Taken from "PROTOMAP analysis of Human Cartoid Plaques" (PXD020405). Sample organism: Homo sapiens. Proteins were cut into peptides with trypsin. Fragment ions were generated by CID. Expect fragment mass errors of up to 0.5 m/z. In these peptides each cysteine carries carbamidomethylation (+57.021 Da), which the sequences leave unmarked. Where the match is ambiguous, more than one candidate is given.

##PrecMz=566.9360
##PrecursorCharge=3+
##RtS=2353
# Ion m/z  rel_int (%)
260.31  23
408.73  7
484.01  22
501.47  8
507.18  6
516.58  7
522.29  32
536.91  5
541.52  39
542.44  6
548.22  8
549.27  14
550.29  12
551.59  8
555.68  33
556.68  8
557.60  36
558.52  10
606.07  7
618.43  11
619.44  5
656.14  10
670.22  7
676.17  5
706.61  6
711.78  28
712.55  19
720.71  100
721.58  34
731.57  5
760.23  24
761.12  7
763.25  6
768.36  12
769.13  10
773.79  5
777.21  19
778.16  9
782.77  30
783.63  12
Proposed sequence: YS(-18.01)QKEDRYEEEIK [0.45] / YSQKE(-18.01)DRYEEEIK [0.20] / YSQKED(-18.01)RYEEEIK [0.15] / other [0.20]
Too few site-determining ions to place the modification firmly.
Explained peaks (first sequence):
260.31: y2
484.01: y7++
541.52: y8++
606.07: y9++
618.43: b5
619.44: b5 isotope
656.14: b10++
720.71: b11++
777.21: b12++